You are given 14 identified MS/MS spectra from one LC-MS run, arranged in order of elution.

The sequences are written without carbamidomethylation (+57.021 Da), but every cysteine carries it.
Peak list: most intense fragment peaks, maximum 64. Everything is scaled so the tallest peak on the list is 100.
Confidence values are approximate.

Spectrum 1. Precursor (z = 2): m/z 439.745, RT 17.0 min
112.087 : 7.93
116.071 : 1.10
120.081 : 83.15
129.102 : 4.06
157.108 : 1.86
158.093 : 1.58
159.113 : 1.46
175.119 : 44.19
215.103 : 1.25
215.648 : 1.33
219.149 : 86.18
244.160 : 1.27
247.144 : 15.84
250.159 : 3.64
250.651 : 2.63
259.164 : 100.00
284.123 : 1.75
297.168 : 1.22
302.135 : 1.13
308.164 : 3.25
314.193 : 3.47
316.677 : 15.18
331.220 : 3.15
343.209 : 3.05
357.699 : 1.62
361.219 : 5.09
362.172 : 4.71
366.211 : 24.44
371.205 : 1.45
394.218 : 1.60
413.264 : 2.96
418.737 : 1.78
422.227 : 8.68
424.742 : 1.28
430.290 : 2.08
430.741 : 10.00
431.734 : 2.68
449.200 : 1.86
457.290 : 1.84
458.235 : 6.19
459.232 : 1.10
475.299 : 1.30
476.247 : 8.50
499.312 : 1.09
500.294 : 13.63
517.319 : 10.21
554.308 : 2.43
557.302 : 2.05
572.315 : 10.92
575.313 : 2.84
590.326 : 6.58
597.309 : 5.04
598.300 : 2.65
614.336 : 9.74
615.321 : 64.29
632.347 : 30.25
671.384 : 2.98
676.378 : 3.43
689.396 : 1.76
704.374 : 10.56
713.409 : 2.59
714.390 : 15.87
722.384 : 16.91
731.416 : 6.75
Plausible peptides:
- FVDSVRR	firm, 99%
Chemical formula: C38H63N13O11
Calculated mass: 877.4770 Da
Measured neutral mass: 877.475 Da
Assignments:
y1 +R	175.119
y2 +R	331.220
y3 +V	430.290
y4 +S	517.319
y4^2	259.164
y5 +D	632.347
y5^2	316.677
y6 +V	731.416
y6^2	366.211
b2 +FV	247.144
b3 +D	362.172
b4 +S	449.200
b6 +VR	704.374
y1-18	157.108
y1-17	158.093
y2-17	314.193
y3-17	413.264
y4-18	499.312
y4-17	500.294
y4-18^2	250.159
y4-17^2	250.651
y5-18	614.336
y5-17	615.321
y5-17^2	308.164
y6-18	713.409
y6-17	714.390
y6-17^2	357.699
a2	219.149
a6	676.378
precursor-18^2	430.741
internal VD	215.103
internal VDS-18	284.123
internal VDS	302.135
internal SVR	343.209
internal DSVR	458.235
R-17 immonium	112.087
F immonium	120.081

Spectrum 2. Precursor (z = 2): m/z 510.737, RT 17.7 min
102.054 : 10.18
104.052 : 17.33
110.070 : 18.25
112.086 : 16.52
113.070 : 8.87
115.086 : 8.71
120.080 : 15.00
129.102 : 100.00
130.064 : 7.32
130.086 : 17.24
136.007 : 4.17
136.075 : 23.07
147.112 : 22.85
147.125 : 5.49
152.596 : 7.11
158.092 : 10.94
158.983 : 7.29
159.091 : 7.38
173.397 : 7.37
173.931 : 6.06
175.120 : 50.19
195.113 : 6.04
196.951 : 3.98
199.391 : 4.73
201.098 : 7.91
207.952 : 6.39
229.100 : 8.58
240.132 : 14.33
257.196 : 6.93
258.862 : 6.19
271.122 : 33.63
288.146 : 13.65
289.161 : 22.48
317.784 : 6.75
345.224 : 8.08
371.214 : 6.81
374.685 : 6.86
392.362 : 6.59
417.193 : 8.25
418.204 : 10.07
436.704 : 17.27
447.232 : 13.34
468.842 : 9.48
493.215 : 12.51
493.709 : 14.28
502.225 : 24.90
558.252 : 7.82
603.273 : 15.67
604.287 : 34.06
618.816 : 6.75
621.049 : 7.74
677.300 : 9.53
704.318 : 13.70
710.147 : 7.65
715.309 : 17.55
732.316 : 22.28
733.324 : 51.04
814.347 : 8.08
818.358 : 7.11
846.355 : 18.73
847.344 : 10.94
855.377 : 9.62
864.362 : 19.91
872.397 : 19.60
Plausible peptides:
- MREWENR	good, 95%
Chemical formula: C42H65N15O13S
Calculated mass: 1019.4607 Da
Measured neutral mass: 1019.459 Da
Assignments:
y1 +R	175.120
y2 +N	289.161
y3 +E	418.204
y4 +W	604.287
y5 +E	733.324
b2 +MR	288.146
b3 +E	417.193
b4 +W	603.273
b5 +E	732.316
b6 +N	846.355
y1-17	158.092
y5-18	715.309
y6-17	872.397
y6-17^2	436.704
b2-17	271.122
a5	704.318
a6	818.358
precursor-17^2	502.225
E immonium	102.054
M immonium	104.052
R-17 immonium	112.086
W immonium	159.091

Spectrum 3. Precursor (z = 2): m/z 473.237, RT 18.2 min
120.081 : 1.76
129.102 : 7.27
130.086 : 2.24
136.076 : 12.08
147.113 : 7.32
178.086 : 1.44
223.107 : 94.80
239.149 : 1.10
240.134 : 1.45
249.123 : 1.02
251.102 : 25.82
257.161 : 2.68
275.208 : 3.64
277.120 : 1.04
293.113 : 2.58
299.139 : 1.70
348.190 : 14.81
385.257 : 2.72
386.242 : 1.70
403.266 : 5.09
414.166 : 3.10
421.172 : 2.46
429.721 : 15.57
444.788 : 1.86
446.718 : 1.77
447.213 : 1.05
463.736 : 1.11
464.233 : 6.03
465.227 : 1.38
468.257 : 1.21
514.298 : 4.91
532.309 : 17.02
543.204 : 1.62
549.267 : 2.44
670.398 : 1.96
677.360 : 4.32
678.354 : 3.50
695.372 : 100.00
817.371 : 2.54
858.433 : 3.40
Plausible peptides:
- SYYEQKK	firm, 99%
Chemical formula: C43H64N10O14
Calculated mass: 944.4603 Da
Measured neutral mass: 944.459 Da
Assignments:
y1 +K	147.113
y2 +K	275.208
y3 +Q	403.266
y4 +E	532.309
y5 +Y	695.372
y5^2	348.190
y6 +Y	858.433
y6^2	429.721
b2 +SY	251.102
b3 +Y	414.166
b4 +E	543.204
y1-18	129.102
y1-17	130.086
y3-18	385.257
y3-17	386.242
y4-18	514.298
y5-18	677.360
a2	223.107
precursor-18^2	464.233
internal QK	257.161
internal YE	293.113
internal YEQ	421.172
internal YEQK	549.267
Y immonium	136.076

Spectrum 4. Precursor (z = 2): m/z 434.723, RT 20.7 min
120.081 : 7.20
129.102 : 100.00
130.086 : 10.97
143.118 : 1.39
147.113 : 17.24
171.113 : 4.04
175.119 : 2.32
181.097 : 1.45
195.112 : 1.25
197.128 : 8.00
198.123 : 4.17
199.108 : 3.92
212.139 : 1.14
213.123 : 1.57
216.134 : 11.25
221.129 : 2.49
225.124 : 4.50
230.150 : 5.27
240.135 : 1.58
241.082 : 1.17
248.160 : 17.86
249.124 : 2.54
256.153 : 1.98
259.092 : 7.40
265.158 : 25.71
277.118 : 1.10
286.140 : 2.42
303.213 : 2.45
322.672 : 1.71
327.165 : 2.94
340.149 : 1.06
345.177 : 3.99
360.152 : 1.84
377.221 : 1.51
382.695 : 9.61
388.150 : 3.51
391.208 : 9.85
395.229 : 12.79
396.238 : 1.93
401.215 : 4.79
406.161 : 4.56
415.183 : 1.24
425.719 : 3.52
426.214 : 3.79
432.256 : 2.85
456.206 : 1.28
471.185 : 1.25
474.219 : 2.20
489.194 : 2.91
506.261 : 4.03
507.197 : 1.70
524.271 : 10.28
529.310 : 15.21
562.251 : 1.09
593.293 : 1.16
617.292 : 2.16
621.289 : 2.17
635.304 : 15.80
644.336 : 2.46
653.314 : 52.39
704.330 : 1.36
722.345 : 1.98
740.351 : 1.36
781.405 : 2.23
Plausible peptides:
- SKEEFTK	firm, 99%
Chemical formula: C38H61N9O14
Calculated mass: 867.4338 Da
Measured neutral mass: 867.431 Da
Assignments:
y1 +K	147.113
y2 +T	248.160
y3 +F	395.229
y4 +E	524.271
y5 +E	653.314
y6 +K	781.405
y6^2	391.208
b2 +SK	216.134
b3 +E	345.177
b4 +E	474.219
b5 +F	621.289
y1-18	129.102
y1-17	130.086
y2-18	230.150
y3-18	377.221
y4-18	506.261
y5-18	635.304
y6-17^2	382.695
b2-18	198.123
b2-17	199.108
b4-18	456.206
b6-18	704.330
a5	593.293
precursor-18^2	425.719
precursor-17^2	426.214
internal FT-28	221.129
internal EE-18	241.082
internal FT	249.124
internal EE	259.092
internal EF	277.118
internal EEF-18	388.150
internal EEF	406.161
F immonium	120.081

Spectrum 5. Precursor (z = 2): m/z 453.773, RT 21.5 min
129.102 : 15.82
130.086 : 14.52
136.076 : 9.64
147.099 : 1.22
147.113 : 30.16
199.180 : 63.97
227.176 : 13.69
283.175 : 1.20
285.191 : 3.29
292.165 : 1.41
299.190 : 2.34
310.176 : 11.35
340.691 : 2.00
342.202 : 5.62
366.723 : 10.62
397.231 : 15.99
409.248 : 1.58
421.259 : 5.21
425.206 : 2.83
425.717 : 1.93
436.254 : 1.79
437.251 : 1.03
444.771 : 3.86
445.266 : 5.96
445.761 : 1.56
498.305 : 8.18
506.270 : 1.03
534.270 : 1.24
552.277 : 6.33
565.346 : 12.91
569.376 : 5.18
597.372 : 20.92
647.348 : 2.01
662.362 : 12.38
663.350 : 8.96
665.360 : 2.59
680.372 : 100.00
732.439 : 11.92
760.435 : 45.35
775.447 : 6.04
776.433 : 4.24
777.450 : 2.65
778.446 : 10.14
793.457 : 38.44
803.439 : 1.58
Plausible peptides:
- LIDRVYK	firm, 99%
Chemical formula: C42H71N11O11
Calculated mass: 905.5335 Da
Measured neutral mass: 905.531 Da
Assignments:
y1 +K	147.113
y2 +Y	310.176
y3 +V	409.248
y4 +R	565.346
y4^2	283.175
y5 +D	680.372
y5^2	340.691
y6 +I	793.457
y6^2	397.231
b2 +LI	227.176
b3 +D	342.202
b4 +R	498.305
b5 +V	597.372
b5^2	299.190
b6 +Y	760.435
y1-18	129.102
y1-17	130.086
y2-18	292.165
y5-18	662.362
y5-17	663.350
y6-18	775.447
y6-17	776.433
a2	199.180
a5	569.376
a6	732.439
precursor-18^2	444.771
internal DRVY	534.270
Y immonium	136.076

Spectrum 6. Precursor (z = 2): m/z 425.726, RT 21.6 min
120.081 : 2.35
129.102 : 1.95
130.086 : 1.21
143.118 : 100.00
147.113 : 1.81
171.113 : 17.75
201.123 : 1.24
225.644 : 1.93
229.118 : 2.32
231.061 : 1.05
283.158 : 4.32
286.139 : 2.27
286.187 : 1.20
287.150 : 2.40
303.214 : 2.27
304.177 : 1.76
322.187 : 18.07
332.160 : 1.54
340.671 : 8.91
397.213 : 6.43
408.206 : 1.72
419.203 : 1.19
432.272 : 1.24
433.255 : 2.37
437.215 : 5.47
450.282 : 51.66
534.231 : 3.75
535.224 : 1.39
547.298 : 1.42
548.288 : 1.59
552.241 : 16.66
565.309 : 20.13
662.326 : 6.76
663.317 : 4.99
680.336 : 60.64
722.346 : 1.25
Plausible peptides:
- GLDDFRK	firm, 99%
Chemical formula: C37H59N11O12
Calculated mass: 849.4345 Da
Measured neutral mass: 849.437 Da
Assignments:
y1 +K	147.113
y2 +R	303.214
y3 +F	450.282
y4 +D	565.309
y4^2	283.158
y5 +D	680.336
y5^2	340.671
y6^2 +L	397.213
b2 +GL	171.113
b3 +D	286.139
y1-18	129.102
y1-17	130.086
y2-17	286.187
y3-18	432.272
y3-17	433.255
y4-18	547.298
y4-17	548.288
y5-18	662.326
y5-17^2	332.160
a2	143.118
internal LD-28	201.123
internal LD	229.118
internal DD	231.061
internal FR	304.177
internal DFR	419.203
internal DDFR	534.231
F immonium	120.081

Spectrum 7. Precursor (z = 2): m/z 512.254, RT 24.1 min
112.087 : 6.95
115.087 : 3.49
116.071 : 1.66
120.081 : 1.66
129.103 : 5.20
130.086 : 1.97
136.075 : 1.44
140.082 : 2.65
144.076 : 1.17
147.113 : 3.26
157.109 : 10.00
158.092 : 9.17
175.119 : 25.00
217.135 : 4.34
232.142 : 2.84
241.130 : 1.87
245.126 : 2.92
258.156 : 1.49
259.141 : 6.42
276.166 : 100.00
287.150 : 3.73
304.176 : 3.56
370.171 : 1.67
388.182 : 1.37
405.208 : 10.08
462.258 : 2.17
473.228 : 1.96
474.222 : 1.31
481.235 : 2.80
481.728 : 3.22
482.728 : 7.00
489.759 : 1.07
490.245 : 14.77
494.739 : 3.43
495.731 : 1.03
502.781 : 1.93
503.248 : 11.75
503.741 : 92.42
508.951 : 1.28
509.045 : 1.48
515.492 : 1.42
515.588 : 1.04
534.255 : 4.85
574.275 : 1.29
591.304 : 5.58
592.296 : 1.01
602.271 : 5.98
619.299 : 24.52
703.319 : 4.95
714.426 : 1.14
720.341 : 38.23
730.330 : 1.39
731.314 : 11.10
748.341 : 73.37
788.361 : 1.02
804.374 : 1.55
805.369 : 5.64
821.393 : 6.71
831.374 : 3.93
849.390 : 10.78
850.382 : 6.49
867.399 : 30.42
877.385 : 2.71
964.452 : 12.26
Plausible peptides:
- RFWEETR	firm, 99%
Chemical formula: C46H66N14O13
Calculated mass: 1022.4934 Da
Measured neutral mass: 1022.493 Da
Assignments:
y1 +R	175.119
y2 +T	276.166
y3 +E	405.208
y4 +E	534.255
y6 +FW	867.399
b2 +RF	304.176
b4 +WE	619.299
b5 +E	748.341
b6 +T	849.390
y1-18	157.109
y1-17	158.092
y2-18	258.156
y2-17	259.141
y3-17	388.182
b2-17	287.150
b3-17	473.228
b4-17	602.271
b5-18	730.330
b5-17	731.314
b6-18	831.374
a3	462.258
a4	591.304
a6	821.393
precursor-18^2	503.248
precursor-17^2	503.741
R-17 immonium	112.087
F immonium	120.081

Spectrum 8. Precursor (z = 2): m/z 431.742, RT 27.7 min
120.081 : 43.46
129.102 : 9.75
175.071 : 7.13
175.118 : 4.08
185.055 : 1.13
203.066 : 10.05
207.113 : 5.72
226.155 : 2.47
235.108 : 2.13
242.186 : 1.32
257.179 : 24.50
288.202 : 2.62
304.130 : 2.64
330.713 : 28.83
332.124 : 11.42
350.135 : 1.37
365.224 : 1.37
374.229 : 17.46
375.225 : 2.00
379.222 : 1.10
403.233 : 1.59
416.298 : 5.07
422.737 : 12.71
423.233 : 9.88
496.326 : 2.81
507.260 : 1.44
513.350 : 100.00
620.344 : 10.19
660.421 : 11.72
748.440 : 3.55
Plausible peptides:
- DSFPKLR	firm, 99%
Chemical formula: C39H63N11O11
Calculated mass: 861.4709 Da
Measured neutral mass: 861.469 Da
Assignments:
y1 +R	175.118
y2 +L	288.202
y3 +K	416.298
y4 +P	513.350
y4^2	257.179
y5 +F	660.421
y5^2	330.713
y6^2 +S	374.229
b2 +DS	203.066
b3 +F	350.135
y4-17	496.326
y6-18^2	365.224
b2-18	185.055
b3-18	332.124
a2	175.071
precursor-18^2	422.737
precursor-17^2	423.233
internal SF-28	207.113
internal PK	226.155
internal SF	235.108
internal KL	242.186
F immonium	120.081

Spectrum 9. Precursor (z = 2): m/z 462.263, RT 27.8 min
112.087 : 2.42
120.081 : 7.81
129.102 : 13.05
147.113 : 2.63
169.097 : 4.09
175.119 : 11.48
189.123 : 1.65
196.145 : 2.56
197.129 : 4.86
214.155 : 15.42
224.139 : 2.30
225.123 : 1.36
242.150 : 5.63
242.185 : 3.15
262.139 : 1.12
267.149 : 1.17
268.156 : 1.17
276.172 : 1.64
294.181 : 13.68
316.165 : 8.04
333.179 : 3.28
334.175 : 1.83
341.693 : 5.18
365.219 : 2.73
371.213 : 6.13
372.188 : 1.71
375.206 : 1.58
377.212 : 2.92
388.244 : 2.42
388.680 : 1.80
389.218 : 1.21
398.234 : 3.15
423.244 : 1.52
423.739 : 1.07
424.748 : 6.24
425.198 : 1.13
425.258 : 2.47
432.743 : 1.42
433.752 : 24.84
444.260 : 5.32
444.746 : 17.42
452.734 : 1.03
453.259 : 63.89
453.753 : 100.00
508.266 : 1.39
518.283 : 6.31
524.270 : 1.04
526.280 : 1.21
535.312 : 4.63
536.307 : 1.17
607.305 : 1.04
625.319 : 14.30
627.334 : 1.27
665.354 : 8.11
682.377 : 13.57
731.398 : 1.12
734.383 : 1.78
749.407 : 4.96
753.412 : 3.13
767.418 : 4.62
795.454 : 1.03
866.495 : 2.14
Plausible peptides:
- QIFFGRR	good, 90%
Chemical formula: C43H66N14O9
Calculated mass: 922.5137 Da
Measured neutral mass: 922.511 Da
Assignments:
y1 +R	175.119
y3 +GR	388.244
y4 +F	535.312
y4^2	268.156
y5 +F	682.377
y5^2	341.693
y6 +I	795.454
y6^2	398.234
b2 +QI	242.150
b3 +F	389.218
b6 +FGR	749.407
b6^2	375.206
y5-17	665.354
y5-17^2	333.179
b2-18	224.139
b2-17	225.123
b3-18	371.213
b3-17	372.188
b4-18	518.283
b6-18	731.398
a2	214.155
precursor-18^2	453.259
precursor-17^2	453.753
internal FFGR	508.266
R-17 immonium	112.087
F immonium	120.081

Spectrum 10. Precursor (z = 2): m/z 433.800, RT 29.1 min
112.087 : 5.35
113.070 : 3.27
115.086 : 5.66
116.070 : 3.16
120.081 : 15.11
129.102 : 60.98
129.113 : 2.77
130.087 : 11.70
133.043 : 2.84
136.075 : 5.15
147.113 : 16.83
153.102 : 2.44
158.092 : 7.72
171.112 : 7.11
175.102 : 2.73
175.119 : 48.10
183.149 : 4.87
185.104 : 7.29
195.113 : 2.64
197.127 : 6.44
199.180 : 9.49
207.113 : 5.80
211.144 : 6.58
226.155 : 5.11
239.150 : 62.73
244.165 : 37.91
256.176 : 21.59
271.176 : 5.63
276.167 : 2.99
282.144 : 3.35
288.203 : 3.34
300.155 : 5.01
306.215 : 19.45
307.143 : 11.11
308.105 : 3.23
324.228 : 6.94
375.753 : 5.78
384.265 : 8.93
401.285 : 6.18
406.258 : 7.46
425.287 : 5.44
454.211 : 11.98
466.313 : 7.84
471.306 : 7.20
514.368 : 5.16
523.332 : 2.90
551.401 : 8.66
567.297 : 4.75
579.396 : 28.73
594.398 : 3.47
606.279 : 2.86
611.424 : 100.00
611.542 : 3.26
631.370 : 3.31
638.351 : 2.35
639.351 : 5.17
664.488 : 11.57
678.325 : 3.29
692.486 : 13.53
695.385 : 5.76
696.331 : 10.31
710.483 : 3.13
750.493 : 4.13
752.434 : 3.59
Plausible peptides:
- VRPLIIR	firm, 99%
Chemical formula: C40H75N13O8
Calculated mass: 865.5862 Da
Measured neutral mass: 865.585 Da
Assignments:
y1 +R	175.119
y2 +I	288.203
y3 +I	401.285
y4 +L	514.368
y5 +P	611.424
y5^2	306.215
y6^2 +R	384.265
b2 +VR	256.176
b4 +PL	466.313
b5 +I	579.396
b6 +I	692.486
y1-17	158.092
y2-17	271.176
y5-17	594.398
y6-17	750.493
y6-17^2	375.753
b2-17	239.150
a5	551.401
a6	664.488
precursor-17^2	425.287
internal PL-28	183.149
internal PL	211.144
internal PLI	324.228
R-17 immonium	112.087
R immonium	129.113

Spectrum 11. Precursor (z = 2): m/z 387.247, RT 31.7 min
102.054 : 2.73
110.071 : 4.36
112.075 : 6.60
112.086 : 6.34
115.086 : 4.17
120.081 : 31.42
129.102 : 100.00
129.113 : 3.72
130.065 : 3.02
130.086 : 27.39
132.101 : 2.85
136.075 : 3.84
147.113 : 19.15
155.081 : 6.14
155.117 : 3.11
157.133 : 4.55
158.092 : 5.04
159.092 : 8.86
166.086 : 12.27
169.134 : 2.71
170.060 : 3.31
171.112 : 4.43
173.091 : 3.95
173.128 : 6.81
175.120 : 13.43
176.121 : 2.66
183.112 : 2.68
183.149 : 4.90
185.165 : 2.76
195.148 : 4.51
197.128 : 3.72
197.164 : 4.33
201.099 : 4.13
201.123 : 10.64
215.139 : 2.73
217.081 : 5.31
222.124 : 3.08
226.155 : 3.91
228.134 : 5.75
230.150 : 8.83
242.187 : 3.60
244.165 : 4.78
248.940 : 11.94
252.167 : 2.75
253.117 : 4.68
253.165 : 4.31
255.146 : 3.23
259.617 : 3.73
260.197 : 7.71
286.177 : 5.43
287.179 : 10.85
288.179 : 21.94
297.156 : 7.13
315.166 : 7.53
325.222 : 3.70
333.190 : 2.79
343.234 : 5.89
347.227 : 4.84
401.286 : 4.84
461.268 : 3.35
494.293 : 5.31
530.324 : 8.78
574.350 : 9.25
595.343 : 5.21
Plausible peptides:
- AKLNSIK	good, 90%
Chemical formula: C34H64N10O10
Calculated mass: 772.4807 Da
Measured neutral mass: 772.479 Da
Assignments:
y1 +K	147.113
y2 +I	260.197
y3 +S	347.227
y4 +N	461.268
y5 +L	574.350
y1-18	129.102
y1-17	130.086
y2-18	242.187
b2-17	183.112

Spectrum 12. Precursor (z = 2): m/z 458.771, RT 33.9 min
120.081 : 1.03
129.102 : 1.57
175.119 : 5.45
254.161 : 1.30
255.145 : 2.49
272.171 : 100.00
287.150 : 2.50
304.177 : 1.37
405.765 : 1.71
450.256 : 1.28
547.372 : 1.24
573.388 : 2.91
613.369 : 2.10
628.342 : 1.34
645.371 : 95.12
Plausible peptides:
- FRLLDPR	good, 90%
Chemical formula: C42H69N13O10
Calculated mass: 915.5290 Da
Measured neutral mass: 915.527 Da
Assignments:
y1 +R	175.119
y2 +P	272.171
y5 +LLD	613.369
b2 +FR	304.177
b5 +LLD	645.371
y2-18	254.161
y2-17	255.145
b2-17	287.150
b5-17	628.342
precursor-17^2	450.256
F immonium	120.081

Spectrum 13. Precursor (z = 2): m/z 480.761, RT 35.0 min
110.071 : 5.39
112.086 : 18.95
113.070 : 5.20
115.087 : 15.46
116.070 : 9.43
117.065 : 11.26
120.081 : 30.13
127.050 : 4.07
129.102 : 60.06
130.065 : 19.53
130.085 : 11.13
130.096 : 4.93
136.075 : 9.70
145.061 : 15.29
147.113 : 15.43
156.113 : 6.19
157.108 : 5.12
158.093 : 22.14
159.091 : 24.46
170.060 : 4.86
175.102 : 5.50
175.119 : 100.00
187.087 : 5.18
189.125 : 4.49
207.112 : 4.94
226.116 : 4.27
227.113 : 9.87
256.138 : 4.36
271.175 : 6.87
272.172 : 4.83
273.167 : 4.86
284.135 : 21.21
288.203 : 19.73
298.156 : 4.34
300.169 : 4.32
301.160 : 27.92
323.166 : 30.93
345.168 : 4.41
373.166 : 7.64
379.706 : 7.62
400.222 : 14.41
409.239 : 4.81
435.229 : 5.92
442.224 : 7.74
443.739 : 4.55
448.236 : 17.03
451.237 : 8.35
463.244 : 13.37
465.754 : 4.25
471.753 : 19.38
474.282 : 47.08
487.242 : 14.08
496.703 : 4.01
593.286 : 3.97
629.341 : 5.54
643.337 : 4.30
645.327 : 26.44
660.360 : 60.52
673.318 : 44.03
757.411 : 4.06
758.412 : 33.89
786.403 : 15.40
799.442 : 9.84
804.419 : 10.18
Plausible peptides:
- GSRWWLR	firm, 98%
Chemical formula: C45H65N15O9
Calculated mass: 959.5090 Da
Measured neutral mass: 959.507 Da
Assignments:
y1 +R	175.119
y2 +L	288.203
y3 +W	474.282
y4 +W	660.360
b2 +GS	145.061
b3 +R	301.160
b4 +W	487.242
b5 +W	673.318
b6 +L	786.403
y1-18	157.108
y1-17	158.093
y2-17	271.175
y4-17	643.337
y5-17	799.442
y5-17^2	400.222
y6-17^2	443.739
b2-18	127.050
b3-17	284.135
a2	117.065
a3	273.167
a5	645.327
a6	758.412
precursor-18^2	471.753
internal WL	300.169
internal WW-28	345.168
internal WW	373.166
R-17 immonium	112.086
W immonium	159.091

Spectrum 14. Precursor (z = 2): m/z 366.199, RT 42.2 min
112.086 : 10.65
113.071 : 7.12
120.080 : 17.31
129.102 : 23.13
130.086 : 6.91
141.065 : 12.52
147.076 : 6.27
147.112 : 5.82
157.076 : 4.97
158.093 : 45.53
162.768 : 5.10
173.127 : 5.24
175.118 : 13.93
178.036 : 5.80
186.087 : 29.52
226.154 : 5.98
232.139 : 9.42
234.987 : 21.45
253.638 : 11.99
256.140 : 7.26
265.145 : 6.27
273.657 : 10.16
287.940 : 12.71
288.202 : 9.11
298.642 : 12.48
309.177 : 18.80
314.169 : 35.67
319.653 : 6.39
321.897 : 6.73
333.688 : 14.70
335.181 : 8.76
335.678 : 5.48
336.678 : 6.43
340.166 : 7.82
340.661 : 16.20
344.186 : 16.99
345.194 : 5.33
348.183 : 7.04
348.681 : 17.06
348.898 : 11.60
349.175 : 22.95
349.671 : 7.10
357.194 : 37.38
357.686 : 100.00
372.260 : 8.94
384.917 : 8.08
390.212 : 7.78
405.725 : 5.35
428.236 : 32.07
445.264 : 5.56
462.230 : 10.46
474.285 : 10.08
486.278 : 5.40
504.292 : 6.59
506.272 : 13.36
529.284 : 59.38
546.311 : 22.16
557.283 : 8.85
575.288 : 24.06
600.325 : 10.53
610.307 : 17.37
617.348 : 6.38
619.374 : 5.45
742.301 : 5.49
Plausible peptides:
- NATGRGR	good, 95%
Chemical formula: C27H50N14O10
Calculated mass: 730.3834 Da
Measured neutral mass: 730.383 Da
Assignments:
y1 +R	175.118
y2 +G	232.139
y4 +GR	445.264
y5 +T	546.311
y5^2	273.657
y6 +A	617.348
y6^2	309.177
b2 +NA	186.087
b6	557.283
y4-17	428.236
y5-17	529.284
y5-17^2	265.145
y6-17	600.325
a2	158.093
precursor-18^2	357.194
precursor-17^2	357.686
R-17 immonium	112.086

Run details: Sample details: run type: standard. Fragmentation was done with HCD. Material: synthetic peptides.